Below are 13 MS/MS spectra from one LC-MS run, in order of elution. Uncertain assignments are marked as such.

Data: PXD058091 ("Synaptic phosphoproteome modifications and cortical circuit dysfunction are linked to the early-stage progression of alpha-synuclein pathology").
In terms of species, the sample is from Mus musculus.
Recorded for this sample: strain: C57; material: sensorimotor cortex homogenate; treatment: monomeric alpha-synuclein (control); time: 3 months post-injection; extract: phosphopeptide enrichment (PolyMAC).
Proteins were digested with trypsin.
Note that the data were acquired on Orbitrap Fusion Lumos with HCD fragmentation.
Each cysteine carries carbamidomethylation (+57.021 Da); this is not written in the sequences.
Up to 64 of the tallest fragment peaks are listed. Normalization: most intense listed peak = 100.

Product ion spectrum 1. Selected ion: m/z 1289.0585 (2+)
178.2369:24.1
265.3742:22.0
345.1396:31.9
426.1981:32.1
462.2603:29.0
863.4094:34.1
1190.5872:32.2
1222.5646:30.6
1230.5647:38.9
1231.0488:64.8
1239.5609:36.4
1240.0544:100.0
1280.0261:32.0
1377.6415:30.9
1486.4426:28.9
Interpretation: ETNVS[+79.9663]KEDTDQEEKASNEDVTK with an M+1 precursor [toss-up] or ETNVSKEDT[+79.9663]DQEEKASNEDVTK with an M+1 precursor [long shot]
The site of the modification is ambiguous.
Peak annotations (first sequence): 345.1396 -> b3; 426.1981 -> b4-H2O; 462.2603 -> y4; 863.4094 -> y8; 1239.5609 -> p-H3PO4^2+; 1240.0544 -> p-H3PO4^2+ iso1; 1280.0261 -> p-NH3^2+; 1377.6415 -> y12

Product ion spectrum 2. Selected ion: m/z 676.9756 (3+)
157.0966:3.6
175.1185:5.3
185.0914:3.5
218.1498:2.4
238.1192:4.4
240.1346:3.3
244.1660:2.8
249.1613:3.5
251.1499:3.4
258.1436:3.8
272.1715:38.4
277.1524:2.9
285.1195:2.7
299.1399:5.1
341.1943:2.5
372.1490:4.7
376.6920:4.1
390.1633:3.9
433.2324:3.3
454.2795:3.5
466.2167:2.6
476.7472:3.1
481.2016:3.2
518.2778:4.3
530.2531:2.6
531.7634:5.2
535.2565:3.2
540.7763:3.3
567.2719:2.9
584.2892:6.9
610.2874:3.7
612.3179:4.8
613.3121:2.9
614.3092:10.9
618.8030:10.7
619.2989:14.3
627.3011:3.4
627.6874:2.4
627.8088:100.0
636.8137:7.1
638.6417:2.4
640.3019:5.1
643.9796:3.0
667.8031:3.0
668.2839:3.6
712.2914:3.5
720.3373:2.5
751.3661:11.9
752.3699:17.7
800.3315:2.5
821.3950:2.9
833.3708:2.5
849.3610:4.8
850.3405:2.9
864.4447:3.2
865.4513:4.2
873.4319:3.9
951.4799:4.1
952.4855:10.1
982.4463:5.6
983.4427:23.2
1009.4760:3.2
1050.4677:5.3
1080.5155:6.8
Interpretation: EKYM[+15.9949]ALSLQSFCPT[+79.9663]TR with an M+1 precursor [long shot] or EKYM[+15.9949]ALSLQSFCPTT[+79.9663]R with an M+1 precursor [long shot] or EKYM[+15.9949]ALSLQS[+79.9663]FCPTTR with an M+1 precursor [long shot]
The site of the modification is ambiguous.
Peak annotations (first sequence): 175.1185 -> y1; 240.1346 -> b2-H2O; 258.1436 -> b2; 376.6920 -> b6^2+; 476.7472 -> b8^2+; 531.7634 -> b9-H2O^2+; 540.7763 -> b9^2+; 584.2892 -> b10^2+; 643.9796 -> p-H3PO4^3+; 752.3699 -> b6; 821.3950 -> b7-H2O; 952.4855 -> b8

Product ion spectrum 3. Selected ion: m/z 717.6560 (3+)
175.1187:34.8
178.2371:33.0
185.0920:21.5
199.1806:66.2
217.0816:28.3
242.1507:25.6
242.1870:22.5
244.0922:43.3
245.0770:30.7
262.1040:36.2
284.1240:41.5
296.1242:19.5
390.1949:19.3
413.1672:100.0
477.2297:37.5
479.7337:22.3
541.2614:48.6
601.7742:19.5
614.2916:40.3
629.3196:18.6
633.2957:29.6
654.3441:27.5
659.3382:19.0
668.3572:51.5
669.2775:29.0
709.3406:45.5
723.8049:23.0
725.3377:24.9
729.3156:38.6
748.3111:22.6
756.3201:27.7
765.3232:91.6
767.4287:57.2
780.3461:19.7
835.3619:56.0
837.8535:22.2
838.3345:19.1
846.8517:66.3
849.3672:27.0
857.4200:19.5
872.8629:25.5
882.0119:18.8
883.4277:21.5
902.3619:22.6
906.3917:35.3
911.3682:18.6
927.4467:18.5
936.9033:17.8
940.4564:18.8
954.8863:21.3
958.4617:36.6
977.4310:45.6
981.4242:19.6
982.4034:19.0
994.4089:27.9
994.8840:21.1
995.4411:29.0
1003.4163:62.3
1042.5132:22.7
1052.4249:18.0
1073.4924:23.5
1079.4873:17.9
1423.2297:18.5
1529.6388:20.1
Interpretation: IQAAAS[+79.9663]PPANATAASDTNAGDR with an M+1 precursor [likely] or IQAAASPPANAT[+79.9663]AASDTNAGDR with an M+1 precursor [long shot]
The site of the modification is ambiguous.
Source protein: Glycogen synthase kinase-3 beta (Gsk3b, Q9WV60)
Peak annotations (first sequence): 175.1187 -> y1; 242.1507 -> b2; 633.2957 -> y6; 748.3111 -> y7; 835.3619 -> y8; 906.3917 -> y9; 977.4310 -> y10

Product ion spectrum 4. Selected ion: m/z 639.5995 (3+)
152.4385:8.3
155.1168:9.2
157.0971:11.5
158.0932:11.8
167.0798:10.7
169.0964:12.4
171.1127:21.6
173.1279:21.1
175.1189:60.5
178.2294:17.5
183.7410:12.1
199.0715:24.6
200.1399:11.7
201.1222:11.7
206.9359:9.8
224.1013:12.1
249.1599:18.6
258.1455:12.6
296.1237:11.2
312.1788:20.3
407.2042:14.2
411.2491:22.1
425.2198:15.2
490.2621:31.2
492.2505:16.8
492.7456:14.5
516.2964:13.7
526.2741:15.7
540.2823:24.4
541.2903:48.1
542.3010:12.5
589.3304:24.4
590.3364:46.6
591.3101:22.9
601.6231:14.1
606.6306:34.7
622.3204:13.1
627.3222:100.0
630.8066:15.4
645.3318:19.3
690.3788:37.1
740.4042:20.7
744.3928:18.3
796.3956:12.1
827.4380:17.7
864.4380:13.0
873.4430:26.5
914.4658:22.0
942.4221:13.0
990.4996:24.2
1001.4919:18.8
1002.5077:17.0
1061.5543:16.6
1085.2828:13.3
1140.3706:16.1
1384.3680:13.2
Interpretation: IGSMSDES[+79.9663]DSSLSEVHR with an M+1 precursor [toss-up] or IGSMS[+79.9663]DESDSSLSEVHR with an M+1 precursor [long shot] or IGS[+79.9663]MSDESDSSLSEVHR with an M+1 precursor [long shot]
The site of the modification is ambiguous.
Source protein: Isoform 2 of Kinesin-like protein KIF21A (Kif21a, Q9QXL2-2)
Peak annotations (first sequence): 158.0932 -> y1-NH3; 171.1127 -> b2; 175.1189 -> y1; 258.1455 -> b3; 312.1788 -> y2; 411.2491 -> y3; 540.2823 -> y4; 541.2903 -> y4 iso1; 627.3222 -> y5; 740.4042 -> y6; 827.4380 -> y7; 914.4658 -> y8

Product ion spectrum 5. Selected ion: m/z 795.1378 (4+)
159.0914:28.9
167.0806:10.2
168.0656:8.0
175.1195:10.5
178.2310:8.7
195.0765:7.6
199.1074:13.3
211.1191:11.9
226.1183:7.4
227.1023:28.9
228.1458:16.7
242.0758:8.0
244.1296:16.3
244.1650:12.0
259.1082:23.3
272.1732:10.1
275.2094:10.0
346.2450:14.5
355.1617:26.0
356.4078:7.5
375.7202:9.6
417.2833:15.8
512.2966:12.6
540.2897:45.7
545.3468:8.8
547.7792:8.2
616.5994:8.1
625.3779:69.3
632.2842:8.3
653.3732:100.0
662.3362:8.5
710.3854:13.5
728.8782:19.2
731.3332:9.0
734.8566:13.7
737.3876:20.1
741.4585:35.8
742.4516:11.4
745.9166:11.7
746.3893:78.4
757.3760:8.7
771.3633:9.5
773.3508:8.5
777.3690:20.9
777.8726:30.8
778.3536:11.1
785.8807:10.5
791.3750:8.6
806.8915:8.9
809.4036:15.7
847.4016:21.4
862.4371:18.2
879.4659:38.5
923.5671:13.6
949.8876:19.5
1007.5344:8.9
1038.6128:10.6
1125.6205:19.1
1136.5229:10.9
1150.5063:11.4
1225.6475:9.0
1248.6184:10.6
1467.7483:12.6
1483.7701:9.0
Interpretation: ARPSQLPEQSSSAQQNGSVSDIS[+79.9663]PVQAAKK with an M+2 precursor [very likely] or ARPSQLPEQSS[+79.9663]SAQQN[+0.9840]GSVSDISPVQAAKK with an M+1 precursor [long shot]
Elemental formula: C128H216N41O51P; Cleavages seen: 12 of 29; Source protein: Kinesin-like protein KIF2A (Kif2a, P28740)
Peak annotations (first sequence): 211.1191 -> b2-NH3; 226.1183 -> int(GSV-H2O); 228.1458 -> b2; 244.1296 -> int(GSV); 275.2094 -> y2; 346.2450 -> y3; 355.1617 -> int(PEQ); 375.7202 -> b7^2+; 417.2833 -> y4; 512.2966 -> a5; 540.2897 -> b5; 545.3468 -> y5; 547.7792 -> b10^2+; 625.3779 -> a6; 653.3732 -> b6; 741.4585 -> y7; 862.4371 -> b8-NH3; 879.4659 -> b8; 923.5671 -> y9-H3PO4; 1007.5344 -> b9; 1038.6128 -> y10-H3PO4; 1125.6205 -> y11-H3PO4

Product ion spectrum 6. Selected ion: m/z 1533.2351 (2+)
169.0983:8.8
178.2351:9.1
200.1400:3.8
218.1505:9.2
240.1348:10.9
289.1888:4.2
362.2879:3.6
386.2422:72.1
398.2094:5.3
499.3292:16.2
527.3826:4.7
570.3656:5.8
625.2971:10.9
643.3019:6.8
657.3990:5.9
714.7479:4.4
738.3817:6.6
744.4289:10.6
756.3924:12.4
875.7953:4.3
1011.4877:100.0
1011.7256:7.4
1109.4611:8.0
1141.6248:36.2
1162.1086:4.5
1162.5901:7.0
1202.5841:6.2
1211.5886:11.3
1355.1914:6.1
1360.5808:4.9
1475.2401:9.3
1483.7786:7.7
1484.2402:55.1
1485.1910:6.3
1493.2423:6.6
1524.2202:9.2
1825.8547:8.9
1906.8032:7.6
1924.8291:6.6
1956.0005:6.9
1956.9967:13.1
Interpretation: S[+79.9663]ATPATDGRATPATEESTVPATQSSALPAAK with an M+1 precursor [toss-up] or SATPATDGRAT[+79.9663]PATEESTVPATQSSALPAAK with an M+1 precursor [long shot] or SAT[+79.9663]PATDGRATPATEESTVPATQSSALPAAK with an M+1 precursor [long shot]
The site of the modification is ambiguous.
Source protein: CaM kinase-like vesicle-associated protein (Camkv, Q3UHL1)
Peak annotations (first sequence): 169.0983 -> int(PA); 200.1400 -> y2-H2O; 218.1505 -> y2; 240.1348 -> int(PAA); 289.1888 -> y3; 386.2422 -> y4; 499.3292 -> y5; 570.3656 -> y6; 657.3990 -> y7; 744.4289 -> y8; 1011.4877 -> b11-H3PO4; 1109.4611 -> b11; 1141.6248 -> y12; 1162.1086 -> y24-H2O^2+; 1162.5901 -> y24-NH3^2+; 1360.5808 -> b14-H2O; 1524.2202 -> p-NH3^2+; 1825.8547 -> b19-H3PO4; 1906.8032 -> b19-NH3; 1956.0005 -> y20; 1956.9967 -> y20 iso1

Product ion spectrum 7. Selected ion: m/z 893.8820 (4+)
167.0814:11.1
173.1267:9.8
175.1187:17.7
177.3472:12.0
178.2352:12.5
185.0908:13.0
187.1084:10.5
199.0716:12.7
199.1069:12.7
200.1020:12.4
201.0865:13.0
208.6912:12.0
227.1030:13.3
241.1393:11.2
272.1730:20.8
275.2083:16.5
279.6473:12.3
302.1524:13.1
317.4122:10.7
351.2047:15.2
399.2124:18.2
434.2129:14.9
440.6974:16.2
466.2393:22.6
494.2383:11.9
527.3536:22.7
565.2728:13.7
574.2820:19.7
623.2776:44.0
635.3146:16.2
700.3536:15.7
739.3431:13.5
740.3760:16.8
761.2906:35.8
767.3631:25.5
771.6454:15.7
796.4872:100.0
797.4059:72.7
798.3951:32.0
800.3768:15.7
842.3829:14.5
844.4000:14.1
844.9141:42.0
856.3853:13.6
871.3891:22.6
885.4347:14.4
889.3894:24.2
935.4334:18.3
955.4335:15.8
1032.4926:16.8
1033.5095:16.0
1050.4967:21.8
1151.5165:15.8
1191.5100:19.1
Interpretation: RMDNEDKQETQS[+79.9663]PTMSPLASPPSS[+79.9663]PPHYQR with an M+1 precursor [long shot] or RMDNEDKQETQSPTMSPLAS[+79.9663]PPSS[+79.9663]PPHYQR with an M+1 precursor [long shot] or RMDNEDKQETQSPTMS[+79.9663]PLASPPSS[+79.9663]PPHYQR with an M+1 precursor [long shot] or RMDNEDKQET[+79.9663]QSPTMSPLASPPSS[+79.9663]PPHYQR with an M+1 precursor [long shot]
The site of the modification is ambiguous.
Peak annotations (first sequence): 175.1187 -> y1; 302.1524 -> y4^2+; 399.2124 -> y6^2+; 466.2393 -> y3; 574.2820 -> y10-H3PO4^2+; 623.2776 -> y10^2+; 700.3536 -> y5; 761.2906 -> b6; 797.4059 -> y6; 842.3829 -> y15-NH3^2+; 871.3891 -> b7-H2O; 889.3894 -> b7; 1050.4967 -> y9-H3PO4

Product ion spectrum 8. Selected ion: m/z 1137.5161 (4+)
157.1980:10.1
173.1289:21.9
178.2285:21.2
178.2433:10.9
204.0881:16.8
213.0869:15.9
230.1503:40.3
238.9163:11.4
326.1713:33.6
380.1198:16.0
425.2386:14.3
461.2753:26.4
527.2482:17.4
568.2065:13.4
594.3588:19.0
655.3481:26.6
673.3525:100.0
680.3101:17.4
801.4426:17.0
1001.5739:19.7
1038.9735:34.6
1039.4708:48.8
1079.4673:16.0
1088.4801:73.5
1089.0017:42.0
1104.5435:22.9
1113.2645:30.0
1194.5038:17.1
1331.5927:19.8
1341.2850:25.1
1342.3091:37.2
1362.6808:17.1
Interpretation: unknown

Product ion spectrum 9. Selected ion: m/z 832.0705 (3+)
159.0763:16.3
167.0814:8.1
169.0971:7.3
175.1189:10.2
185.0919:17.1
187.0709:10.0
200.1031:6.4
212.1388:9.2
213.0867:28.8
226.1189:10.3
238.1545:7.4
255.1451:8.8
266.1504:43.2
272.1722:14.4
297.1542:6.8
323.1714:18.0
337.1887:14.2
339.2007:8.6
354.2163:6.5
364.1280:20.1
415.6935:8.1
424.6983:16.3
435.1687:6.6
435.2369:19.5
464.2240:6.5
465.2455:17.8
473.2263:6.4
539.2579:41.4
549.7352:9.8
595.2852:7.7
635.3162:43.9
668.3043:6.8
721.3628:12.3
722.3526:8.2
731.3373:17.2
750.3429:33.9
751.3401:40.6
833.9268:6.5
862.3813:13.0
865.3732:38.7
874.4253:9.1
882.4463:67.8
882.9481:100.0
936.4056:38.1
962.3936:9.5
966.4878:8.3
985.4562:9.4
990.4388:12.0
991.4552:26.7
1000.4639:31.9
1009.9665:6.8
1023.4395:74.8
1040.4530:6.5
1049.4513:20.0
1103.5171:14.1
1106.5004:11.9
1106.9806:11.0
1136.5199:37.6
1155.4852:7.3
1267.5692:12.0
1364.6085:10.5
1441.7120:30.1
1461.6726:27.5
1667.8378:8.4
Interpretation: unknown

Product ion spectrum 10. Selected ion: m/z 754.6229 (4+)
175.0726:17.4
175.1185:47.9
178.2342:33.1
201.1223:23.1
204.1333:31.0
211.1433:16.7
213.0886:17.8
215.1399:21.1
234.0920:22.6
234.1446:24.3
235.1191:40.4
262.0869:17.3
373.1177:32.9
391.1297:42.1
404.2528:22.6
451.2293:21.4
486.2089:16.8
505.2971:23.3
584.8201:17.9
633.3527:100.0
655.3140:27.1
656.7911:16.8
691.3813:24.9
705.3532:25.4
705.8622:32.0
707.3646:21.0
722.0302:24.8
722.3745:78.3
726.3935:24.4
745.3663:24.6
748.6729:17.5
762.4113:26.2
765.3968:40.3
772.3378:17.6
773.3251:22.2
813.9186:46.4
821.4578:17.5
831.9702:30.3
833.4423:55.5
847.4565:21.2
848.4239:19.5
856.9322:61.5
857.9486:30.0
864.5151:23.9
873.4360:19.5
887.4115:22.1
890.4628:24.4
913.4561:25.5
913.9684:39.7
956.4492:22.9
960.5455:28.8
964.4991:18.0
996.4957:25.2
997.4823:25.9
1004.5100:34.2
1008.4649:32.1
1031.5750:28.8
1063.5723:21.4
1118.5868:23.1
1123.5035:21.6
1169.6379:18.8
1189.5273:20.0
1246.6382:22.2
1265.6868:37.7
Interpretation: S[+79.9663]QSLPHSATVTLSGTSDPHALADSALSKR with an M+1 precursor [likely] or SQS[+79.9663]LPHSATVTLSGTSDPHALADSALSKR with an M+1 precursor [long shot]
The site of the modification is ambiguous.
Source protein: TBC1 domain family member 22A (Tbc1d22a, Q8R5A6)
Peak annotations (first sequence): 175.1185 -> y1; 486.2089 -> b9-H2O^2+; 584.8201 -> y11^2+; 633.3527 -> y12^2+; 847.4565 -> y8; 848.4239 -> y17-NH3^2+; 856.9322 -> y17^2+; 913.4561 -> y18^2+; 960.5455 -> y9; 1004.5100 -> y20-H2O^2+; 1031.5750 -> y10; 1189.5273 -> b11; 1265.6868 -> y12

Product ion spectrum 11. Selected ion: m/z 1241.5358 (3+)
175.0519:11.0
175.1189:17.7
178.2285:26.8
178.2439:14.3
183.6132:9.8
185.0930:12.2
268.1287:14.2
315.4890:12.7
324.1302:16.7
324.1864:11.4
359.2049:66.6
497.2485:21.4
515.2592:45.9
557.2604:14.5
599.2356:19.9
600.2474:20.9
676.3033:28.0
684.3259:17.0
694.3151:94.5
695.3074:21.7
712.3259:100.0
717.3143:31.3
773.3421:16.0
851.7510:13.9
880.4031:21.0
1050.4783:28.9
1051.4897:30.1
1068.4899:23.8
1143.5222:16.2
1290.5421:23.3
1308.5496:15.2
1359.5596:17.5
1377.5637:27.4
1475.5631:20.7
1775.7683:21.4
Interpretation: GEHSSTLPASTPSYTSGTSPTSLSSLEEDSDSS[+79.9663]PSR with an M+1 precursor [likely] or GEHSSTLPASTPSYTSGTSPTSLSSLEEDSDS[+79.9663]SPSR with an M+1 precursor [long shot]
The site of the modification is ambiguous.
Source protein: Protein bassoon (Bsn, O88737)
Peak annotations (first sequence): 175.1189 -> y1; 185.0930 -> int(PS); 324.1302 -> b3; 359.2049 -> y3; 515.2592 -> y5-H3PO4; 599.2356 -> b6; 694.3151 -> b7-H2O; 712.3259 -> b7; 717.3143 -> y7-H3PO4; 880.4031 -> b9; 1050.4783 -> b11-H2O; 1051.4897 -> b11-H2O iso1; 1068.4899 -> b11; 1290.5421 -> y12-H3PO4; 1377.5637 -> y13-H3PO4; 1475.5631 -> y13; 1775.7683 -> y17-H3PO4

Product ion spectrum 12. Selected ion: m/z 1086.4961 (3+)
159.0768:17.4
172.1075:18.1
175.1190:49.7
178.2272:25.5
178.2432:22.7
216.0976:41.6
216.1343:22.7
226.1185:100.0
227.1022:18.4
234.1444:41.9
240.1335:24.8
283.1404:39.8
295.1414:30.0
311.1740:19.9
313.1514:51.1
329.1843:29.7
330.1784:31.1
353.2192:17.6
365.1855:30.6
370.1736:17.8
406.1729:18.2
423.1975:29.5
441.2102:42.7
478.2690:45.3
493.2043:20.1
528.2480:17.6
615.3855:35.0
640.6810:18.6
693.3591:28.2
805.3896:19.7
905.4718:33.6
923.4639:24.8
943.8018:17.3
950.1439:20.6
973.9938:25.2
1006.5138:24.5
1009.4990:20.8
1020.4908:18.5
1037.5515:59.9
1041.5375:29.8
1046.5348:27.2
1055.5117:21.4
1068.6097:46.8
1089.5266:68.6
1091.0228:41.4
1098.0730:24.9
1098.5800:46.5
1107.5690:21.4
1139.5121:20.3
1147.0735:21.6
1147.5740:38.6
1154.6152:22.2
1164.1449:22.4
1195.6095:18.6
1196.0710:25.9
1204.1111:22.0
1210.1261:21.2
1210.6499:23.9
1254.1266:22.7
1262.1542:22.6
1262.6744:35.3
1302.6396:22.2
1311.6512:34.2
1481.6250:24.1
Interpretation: SAGPQSQLLAS[+79.9663]VIAEKSRS[+79.9663]PS[+79.9663]TESQLMSK [toss-up] or SAGPQSQLLASVIAEKS[+79.9663]RS[+79.9663]PS[+79.9663]TESQLMSK [long shot] or SAGPQSQLLAS[+79.9663]VIAEKSRS[+79.9663]PST[+79.9663]ESQLMSK [long shot] or SAGPQSQLLAS[+79.9663]VIAEKS[+79.9663]RSPS[+79.9663]TESQLMSK [long shot]
The site of the modification is ambiguous.
Peak annotations (first sequence): 159.0768 -> b2; 216.0976 -> b3; 216.1343 -> y2-H2O; 226.1185 -> int(AGP); 234.1444 -> y2; 283.1404 -> int(GPQ); 295.1414 -> b4-H2O; 311.1740 -> int(SQL-H2O); 313.1514 -> b4; 329.1843 -> int(SQL); 365.1855 -> y3; 370.1736 -> int(GPQS); 423.1975 -> b5-H2O; 441.2102 -> b5; 478.2690 -> y4; 528.2480 -> b6; 693.3591 -> y6; 805.3896 -> y7-NH3; 923.4639 -> y8; 1020.4908 -> y18-H3PO4^2+; 1089.5266 -> y10-H3PO4; 1139.5121 -> y20-H3PO4^2+; 1196.0710 -> y21-H3PO4^2+

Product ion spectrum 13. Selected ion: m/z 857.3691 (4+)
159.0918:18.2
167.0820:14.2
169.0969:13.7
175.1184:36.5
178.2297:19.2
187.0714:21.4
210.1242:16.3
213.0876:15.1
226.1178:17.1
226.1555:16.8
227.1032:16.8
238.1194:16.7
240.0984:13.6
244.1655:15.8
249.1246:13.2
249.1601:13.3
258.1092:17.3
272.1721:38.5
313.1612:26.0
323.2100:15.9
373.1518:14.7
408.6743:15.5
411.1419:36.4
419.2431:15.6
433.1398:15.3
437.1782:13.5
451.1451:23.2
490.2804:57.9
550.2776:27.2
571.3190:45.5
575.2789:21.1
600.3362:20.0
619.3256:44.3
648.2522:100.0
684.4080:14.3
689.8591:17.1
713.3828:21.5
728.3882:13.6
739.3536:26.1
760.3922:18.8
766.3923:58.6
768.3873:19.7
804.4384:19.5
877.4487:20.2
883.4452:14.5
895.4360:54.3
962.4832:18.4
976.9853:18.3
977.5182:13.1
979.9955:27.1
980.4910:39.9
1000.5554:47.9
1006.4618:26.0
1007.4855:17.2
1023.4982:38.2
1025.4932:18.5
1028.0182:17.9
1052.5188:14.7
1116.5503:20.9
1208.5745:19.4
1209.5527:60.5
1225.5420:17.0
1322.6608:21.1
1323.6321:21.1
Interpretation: SRS[+79.9663]PGT[+79.9663]PAGEGSGS[+79.9663]PPKWQIGEQEFEALMR [toss-up] or S[+79.9663]RSPGT[+79.9663]PAGEGSGS[+79.9663]PPKWQIGEQEFEALMR [long shot] or SRS[+79.9663]PGT[+79.9663]PAGEGS[+79.9663]GSPPKWQIGEQEFEALMR [long shot]
The site of the modification is ambiguous.
Source protein: Alpha-adducin (Add1, Q9QYC0)
Peak annotations (first sequence): 159.0918 -> imm W; 169.0969 -> int(PA); 175.1184 -> y1; 187.0714 -> int(GE); 210.1242 -> y3^2+; 226.1178 -> int(PAG); 226.1555 -> int(PK); 240.0984 -> int(EQ-H2O); 258.1092 -> int(EQ); 313.1612 -> b3-H3PO4; 323.2100 -> int(PPK); 373.1518 -> b7-H3PO4^2+; 408.6743 -> b8-H3PO4^2+; 411.1419 -> b3; 419.2431 -> y3; 437.1782 -> b9-H3PO4^2+; 490.2804 -> y4; 619.3256 -> y5; 648.2522 -> b6-H3PO4; 766.3923 -> y6; 895.4360 -> y7; 979.9955 -> y16^2+; 980.4910 -> y16^2+ iso1; 1006.4618 -> y8-NH3; 1023.4982 -> y8; 1209.5527 -> y10; 1322.6608 -> y11